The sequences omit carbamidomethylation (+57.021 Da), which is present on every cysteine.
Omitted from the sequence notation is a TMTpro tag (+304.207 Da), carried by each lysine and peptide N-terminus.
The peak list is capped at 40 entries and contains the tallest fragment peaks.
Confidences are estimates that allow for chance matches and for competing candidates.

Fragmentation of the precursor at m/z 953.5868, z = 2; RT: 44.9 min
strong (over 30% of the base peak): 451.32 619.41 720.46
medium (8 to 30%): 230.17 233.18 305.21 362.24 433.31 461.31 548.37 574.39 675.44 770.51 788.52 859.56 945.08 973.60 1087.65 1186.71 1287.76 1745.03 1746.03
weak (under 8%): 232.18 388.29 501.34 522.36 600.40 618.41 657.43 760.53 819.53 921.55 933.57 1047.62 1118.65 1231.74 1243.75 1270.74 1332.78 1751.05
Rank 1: GVLTLANNVTPAK
Estimated confidence: very high, 99%
Competing matches: none
Modifications: only the fixed ones | Mass error: +2.4 ppm | Cleavages seen: 12 of 12 | From protein: Microtubule-associated protein 4 (MAP4, P27816)
Interpreted peaks: y1 at 451.32, y2 at 522.36, y3 at 619.41, y4 at 720.46, y5 at 819.53, y6 at 933.57, y7 at 1047.62, y8 at 1118.65, y9 at 1231.74, y10 at 1332.78, b1 at 362.24, b2 at 461.31, b3 at 574.39, b4 at 675.44, b5 at 788.52, b6 at 859.56, b7 at 973.60, b8 at 1087.65, b9 at 1186.71, b10 at 1287.76, b4-H2O at 657.43, b5-H2O at 770.51, b10-NH3 at 1270.74, a2 at 433.31, a5 at 760.53, precursor-NH3 2+ at 945.08, whole tag at 305.21

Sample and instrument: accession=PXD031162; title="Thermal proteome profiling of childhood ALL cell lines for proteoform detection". Biological source: Homo sapiens. Recorded for this sample: material: cells; health: childhood B cell precursor acute lymphoblastic leukemia; extract: soluble protein after heat treatment; fraction: 57. Cleaved with trypsin. The mass spectrometer used was Q Exactive HF, with HCD as the fragmentation method.